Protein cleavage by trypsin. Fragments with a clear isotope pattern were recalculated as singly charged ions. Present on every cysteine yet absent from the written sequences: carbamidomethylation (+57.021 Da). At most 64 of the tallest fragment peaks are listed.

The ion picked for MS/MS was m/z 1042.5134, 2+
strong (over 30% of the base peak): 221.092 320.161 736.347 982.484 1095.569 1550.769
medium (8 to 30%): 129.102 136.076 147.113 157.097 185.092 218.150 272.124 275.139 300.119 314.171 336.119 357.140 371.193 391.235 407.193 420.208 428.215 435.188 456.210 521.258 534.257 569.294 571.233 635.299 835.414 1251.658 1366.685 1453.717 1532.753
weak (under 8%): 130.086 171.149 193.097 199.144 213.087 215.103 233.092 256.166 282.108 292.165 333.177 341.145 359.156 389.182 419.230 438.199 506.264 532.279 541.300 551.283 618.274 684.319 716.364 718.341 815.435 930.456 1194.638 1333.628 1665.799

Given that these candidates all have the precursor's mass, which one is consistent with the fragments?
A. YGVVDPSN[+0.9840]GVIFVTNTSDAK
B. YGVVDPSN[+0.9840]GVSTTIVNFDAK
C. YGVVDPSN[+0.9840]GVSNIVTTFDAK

The answer is A.

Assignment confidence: 0.99
Ions assigned:
mz,ion
129.10,y1-H2O
130.09,y1-NH3
136.08,imm(Y)
147.11,y1
157.10,int(GV)
171.15,int(VV-CO)
185.09,int(PS)
193.10,a2
199.14,int(VV)
213.09,int(DP)
215.10,int(VD)
218.15,y2
221.09,b2
256.17,int(GVV)
272.12,int(N[+0.9840]GV)
282.11,int(DPS-H2O)
292.17,a3
300.12,int(DPS)
314.17,int(VVD)
320.16,b3
333.18,y3
357.14,int(PSN[+0.9840]G)
359.16,int(SN[+0.9840]GV)
371.19,int(GVVD)
391.24,a4
419.23,b4
420.21,y4
456.21,int(PSN[+0.9840]GV)
506.26,a5
521.26,y5
534.26,b5
569.29,int(PSN[+0.9840]GVI)
618.27,y6-NH3
635.30,y6
718.34,b7
736.35,y7
835.41,y8
982.48,y9
1095.57,y10
1194.64,y11
1251.66,y12
1366.69,y13
1453.72,y14
1532.75,y15-H2O
1550.77,y15
1665.80,y16